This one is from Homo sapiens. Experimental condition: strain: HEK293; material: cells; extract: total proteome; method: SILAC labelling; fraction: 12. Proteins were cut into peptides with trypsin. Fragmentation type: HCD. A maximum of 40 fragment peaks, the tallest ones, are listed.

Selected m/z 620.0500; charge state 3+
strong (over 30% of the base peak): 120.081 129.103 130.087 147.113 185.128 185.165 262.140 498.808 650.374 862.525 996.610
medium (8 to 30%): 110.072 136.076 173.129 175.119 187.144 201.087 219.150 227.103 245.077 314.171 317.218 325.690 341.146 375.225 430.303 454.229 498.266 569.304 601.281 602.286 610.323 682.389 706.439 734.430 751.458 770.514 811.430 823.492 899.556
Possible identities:
#1 VIHRDIKPENLLLGLK (0.99)
Calculated monoisotopic mass: 1857.1200 Da
Mass error: +4.4 ppm
Explained intensity: 55%
Backbone bonds with an ion: 8 of 15
Protein's organism: Homo sapiens
Order not fixed by the main ion series: V1-I2, H3-I6, N10-L12, G14-L15
Ions assigned: y1 = 147.113, y3 = 317.218, y4 = 430.303, y7 = 770.514, y8 = 899.556, y9 = 996.610, y9 2+ = 498.808, y14 2+ = 823.492, b6 = 734.430, b7 = 862.525, y1-H2O = 129.103, y1-NH3 = 130.087, a2 = 185.165, a6 = 706.439, internal-PE = 227.103, internal-PEN = 341.146, internal-PENL = 454.229, immonium H = 110.072